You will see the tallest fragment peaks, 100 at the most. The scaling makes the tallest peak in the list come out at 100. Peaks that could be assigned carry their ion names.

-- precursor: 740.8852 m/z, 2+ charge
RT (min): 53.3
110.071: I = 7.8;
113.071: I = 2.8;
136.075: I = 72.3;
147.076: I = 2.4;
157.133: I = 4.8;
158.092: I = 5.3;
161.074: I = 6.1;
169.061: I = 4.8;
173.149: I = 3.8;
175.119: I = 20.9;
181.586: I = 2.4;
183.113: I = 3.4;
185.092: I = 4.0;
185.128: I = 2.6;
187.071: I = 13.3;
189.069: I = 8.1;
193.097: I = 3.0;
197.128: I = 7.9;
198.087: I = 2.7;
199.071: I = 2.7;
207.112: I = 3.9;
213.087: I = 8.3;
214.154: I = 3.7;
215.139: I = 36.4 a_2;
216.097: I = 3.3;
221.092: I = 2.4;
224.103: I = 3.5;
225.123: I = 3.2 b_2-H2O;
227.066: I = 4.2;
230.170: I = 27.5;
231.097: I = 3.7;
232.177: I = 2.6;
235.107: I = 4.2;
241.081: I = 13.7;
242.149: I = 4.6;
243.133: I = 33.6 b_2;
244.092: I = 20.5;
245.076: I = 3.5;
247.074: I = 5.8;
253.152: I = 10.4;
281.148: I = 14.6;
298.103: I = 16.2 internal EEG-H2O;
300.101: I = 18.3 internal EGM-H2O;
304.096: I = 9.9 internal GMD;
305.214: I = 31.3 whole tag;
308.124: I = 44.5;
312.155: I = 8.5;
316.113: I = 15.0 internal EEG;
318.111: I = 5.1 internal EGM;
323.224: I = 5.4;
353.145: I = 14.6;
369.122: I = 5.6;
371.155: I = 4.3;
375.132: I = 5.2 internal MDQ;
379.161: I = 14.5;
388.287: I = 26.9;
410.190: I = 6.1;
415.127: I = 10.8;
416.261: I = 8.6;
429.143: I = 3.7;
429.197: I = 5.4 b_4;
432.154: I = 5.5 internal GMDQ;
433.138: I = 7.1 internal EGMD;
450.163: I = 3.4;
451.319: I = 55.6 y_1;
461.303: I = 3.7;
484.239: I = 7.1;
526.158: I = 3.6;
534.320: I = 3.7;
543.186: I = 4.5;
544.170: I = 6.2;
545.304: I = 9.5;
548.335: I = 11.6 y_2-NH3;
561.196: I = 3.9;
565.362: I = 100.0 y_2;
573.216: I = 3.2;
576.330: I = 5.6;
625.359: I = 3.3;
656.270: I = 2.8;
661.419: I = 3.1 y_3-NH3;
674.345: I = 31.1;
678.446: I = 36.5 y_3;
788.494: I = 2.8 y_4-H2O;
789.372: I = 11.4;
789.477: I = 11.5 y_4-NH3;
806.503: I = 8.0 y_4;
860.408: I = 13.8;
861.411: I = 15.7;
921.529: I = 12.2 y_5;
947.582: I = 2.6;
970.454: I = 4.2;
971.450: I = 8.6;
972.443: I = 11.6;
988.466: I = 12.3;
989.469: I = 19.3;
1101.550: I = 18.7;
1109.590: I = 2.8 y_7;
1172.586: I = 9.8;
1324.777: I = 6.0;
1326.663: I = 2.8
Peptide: IEEGMDQINK[+304.2071]
Confidence: very high
Formula: C56[13C]7H106N14[15N]2O22S
Precursor mass error: -0.4 ppm
Explained intensity: 38%
Backbone bonds with an ion: 8 of 9
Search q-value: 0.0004
Order not shown by the fragments: I1-E2

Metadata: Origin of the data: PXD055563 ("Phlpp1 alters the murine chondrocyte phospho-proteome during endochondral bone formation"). The sample comes from Mus musculus. Digestion: trypsin. Tandem mass spectra were obtained on Orbitrap Fusion Lumos.